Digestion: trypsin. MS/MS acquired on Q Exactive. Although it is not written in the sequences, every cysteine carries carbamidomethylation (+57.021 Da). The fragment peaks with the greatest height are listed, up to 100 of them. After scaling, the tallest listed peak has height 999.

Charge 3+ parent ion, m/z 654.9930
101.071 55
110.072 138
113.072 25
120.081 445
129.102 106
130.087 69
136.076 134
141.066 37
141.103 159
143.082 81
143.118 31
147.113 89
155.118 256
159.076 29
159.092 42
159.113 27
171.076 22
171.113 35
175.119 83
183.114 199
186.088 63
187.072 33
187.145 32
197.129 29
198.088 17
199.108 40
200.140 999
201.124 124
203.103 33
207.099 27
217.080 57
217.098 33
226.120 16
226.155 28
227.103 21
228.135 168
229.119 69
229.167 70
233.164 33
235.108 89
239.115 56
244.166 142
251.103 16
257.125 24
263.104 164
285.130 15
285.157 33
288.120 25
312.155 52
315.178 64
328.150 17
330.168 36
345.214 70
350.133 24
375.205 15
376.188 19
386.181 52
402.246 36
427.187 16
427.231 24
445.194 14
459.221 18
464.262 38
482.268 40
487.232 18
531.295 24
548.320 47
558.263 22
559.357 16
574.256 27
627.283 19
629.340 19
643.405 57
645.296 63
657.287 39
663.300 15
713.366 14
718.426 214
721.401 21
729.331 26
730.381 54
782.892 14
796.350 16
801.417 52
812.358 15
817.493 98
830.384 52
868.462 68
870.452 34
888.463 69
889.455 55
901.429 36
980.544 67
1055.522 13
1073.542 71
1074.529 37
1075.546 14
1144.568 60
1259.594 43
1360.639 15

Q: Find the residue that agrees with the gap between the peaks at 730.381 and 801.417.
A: Here the gap is 71.036, a match for alanine (A) with its residue mass of 71.037.

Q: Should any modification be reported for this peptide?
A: No, nothing to report.

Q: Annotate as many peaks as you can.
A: y1 = 147.113; y2 = 244.166; y3 = 345.214; y4 = 482.268; y5 = 629.340; y5++ = 315.178; y6 = 730.381; y7 = 801.417; y8 = 888.463; y10 = 1073.542; y11 = 1144.568; y12 = 1259.594; y13 = 1360.639; b2 = 228.135; b3 = 375.205; y1-H2O = 129.102; y1-NH3 = 130.087; y2-H2O = 226.155; y4-H2O = 464.262; y6-NH3 = 713.366; y8-H2O = 870.452; y10-H2O = 1055.522; a2 = 200.140; SA-H2O internal = 141.066; SA internal = 159.076; TP-CO internal = 171.113; GQ internal = 186.088; DA internal = 187.072; TP internal = 199.108; DL-CO internal = 201.124; TD internal = 217.080; DL internal = 229.119; FD-CO internal = 235.108; HT internal = 239.115; AGQ internal = 257.125; FD internal = 263.104; TDA internal = 288.120; DLT-H2O internal = 312.155; DLT internal = 330.168; IFD internal = 376.188; TFH internal = 386.181; DLTD internal = 445.194; TFHT internal = 487.232; immonium Q = 101.071; immonium H = 110.072; immonium F = 120.081

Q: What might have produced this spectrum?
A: NIFDLTDAGQSATFHTPK, 99%

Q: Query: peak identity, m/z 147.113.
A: For m/z 147.113, the assignment is y1: the last residue (K), charge 1+.

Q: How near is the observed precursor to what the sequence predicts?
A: The error is +4.5 ppm, given a calculated m/z of 654.9900.

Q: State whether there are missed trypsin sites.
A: The peptide contains none.